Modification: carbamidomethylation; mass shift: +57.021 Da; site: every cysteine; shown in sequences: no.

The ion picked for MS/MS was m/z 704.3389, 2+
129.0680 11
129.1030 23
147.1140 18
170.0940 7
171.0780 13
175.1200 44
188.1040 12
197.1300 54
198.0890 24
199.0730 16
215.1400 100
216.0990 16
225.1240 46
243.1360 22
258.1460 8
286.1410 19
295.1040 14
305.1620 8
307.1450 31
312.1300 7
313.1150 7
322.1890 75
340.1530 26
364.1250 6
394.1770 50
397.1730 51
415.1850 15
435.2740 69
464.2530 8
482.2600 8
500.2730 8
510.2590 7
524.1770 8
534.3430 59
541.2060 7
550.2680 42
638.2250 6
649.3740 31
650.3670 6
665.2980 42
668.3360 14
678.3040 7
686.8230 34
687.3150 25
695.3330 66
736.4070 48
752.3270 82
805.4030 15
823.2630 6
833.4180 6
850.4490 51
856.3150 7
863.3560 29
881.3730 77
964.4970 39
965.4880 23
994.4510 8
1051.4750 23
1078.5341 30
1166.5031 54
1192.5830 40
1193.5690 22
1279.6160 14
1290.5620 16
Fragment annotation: {"y1+": 175.1200, "y2+": 322.1890, "y3+": 435.2740, "y4+": 534.3430, "y5+": 649.3740, "y6+": 736.4070, "y7+": 850.4490, "y8+": 964.4970, "y9+": 1078.5341, "y10+": 1192.5830, "y11+": 1279.6160, "b2+": 216.0990, "y2-NH3+": 305.1620, "y7-NH3+": 833.4180, "b2-H2O+": 198.0890, "b2-NH3+": 199.0730, "b3-H2O+": 312.1300, "b3-NH3+": 313.1150, "b5-NH3+": 541.2060, "b8-H2O+": 856.3150, "a2+": 188.1040, "p-H2O++": 695.3330}
Rank 1: QSNNNNSDVIFR
Confidence: 99%
Elemental formula: C57H90N20O22
Monoisotopic mass: 1406.6539 Da
Precursor error: +6.7 ppm
Intensity explained: 38%
Precursor neutral mass: 1406.663 Da
Order not shown by the fragments: none

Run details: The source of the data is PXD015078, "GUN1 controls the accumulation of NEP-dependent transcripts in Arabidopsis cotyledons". The sample material stems from Arabidopsis thaliana. Conditions of this sample: strain: Col-0; genotype: wild type; material: seedlings (cotyledons); treatment: lincomycin; time: 6 days after sowing; extract: soluble protein fraction. The digestion used trypsin. Analysis was carried out on Q Exactive.